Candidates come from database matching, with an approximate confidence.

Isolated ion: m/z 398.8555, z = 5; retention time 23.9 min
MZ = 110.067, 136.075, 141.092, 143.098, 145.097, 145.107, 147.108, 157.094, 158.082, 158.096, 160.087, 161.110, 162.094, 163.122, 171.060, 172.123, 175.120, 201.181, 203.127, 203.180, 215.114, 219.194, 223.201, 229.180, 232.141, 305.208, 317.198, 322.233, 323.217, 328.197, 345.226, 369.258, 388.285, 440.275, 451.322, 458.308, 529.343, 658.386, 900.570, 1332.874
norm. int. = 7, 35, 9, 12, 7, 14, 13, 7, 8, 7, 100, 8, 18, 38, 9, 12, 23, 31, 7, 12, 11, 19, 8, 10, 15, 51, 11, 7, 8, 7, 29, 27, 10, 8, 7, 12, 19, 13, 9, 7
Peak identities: y1 175.120, y2 232.141, y3 345.226, y4 458.308, y5 529.343, y6 658.386, b1²⁺ 369.258, b2 900.570, b3 1332.874, y2-NH3 215.114, y3-NH3 328.197, imm(Y) 136.075
Interpretation: (itraq8)-K(itraq8)YK(itraq8)EALLGR (99%)
PTMs: an iTRAQ 8-plex tag on the N-terminus, an iTRAQ 8-plex tag on K1 and an iTRAQ 8-plex tag on K3
Elemental formula: C70[13C]21H156N23[15N]3O22
Theoretical neutral mass: 1989.2503 Da
Precursor mass error: -4.6 ppm
Explained intensity: 31%
Bond coverage: 8 of 8
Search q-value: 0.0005
Source protein: Rho GDP-dissociation inhibitor 1 (Arhgdia, Q99PT1)
Position in protein: 50-58
Protein's organism: Mus musculus
Observed mass: 1989.241 Da

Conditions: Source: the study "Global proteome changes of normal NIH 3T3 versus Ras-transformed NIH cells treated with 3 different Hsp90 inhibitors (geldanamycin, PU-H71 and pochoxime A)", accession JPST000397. The origin of the sample is Mus musculus. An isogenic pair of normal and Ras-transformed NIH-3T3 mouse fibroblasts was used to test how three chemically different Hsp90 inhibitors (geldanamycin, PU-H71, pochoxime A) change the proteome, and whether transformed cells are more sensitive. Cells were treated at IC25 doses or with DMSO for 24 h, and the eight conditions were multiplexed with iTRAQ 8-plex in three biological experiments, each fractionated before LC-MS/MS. Sample details: material: cultured fibroblast cells; time: 24 h treatment; medium: DMEM with 10% fetal bovine serum; mixed in run: normal NIH-3T3 and Ras-transformed NIH-3T3 cells treated with vehicle (DMSO), geldanamycin, PU-H71 or pochoxime A. For digestion, trypsin was used. The experiment used TripleTOF 5600 as its mass spectrometer.